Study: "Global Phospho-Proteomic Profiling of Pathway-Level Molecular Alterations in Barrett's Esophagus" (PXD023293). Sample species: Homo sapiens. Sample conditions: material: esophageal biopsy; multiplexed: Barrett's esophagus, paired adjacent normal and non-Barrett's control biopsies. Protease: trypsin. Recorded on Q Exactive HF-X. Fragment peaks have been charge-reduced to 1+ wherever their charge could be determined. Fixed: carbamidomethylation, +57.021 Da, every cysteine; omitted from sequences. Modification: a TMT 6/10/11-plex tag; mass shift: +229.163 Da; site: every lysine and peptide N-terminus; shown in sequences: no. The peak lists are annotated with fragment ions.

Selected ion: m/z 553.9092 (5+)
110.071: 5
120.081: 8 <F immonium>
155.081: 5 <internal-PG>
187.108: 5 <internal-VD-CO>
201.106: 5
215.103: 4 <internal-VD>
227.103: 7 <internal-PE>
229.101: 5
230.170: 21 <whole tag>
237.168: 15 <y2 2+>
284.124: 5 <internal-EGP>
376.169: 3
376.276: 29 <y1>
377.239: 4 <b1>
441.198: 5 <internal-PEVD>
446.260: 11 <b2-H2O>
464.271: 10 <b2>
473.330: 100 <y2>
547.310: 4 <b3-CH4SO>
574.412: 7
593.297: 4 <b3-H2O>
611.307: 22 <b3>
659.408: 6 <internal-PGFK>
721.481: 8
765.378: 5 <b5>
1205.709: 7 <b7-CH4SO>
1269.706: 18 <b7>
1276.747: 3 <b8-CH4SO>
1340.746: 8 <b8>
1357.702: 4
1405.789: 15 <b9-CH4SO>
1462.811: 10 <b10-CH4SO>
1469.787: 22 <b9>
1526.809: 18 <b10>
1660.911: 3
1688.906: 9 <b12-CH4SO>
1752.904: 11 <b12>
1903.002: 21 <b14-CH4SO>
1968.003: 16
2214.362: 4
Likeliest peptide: FSM[Oxidation]PGFKAEGPEVDVNLPK (firm, 99%)
Modified residues: oxidation on M3; Monoisotopic mass: 2764.5078 Da; Mass error: +0.6 ppm; Bonds covered: 11 of 18; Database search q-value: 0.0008; Species: Homo sapiens; Measured neutral mass: 2764.510 Da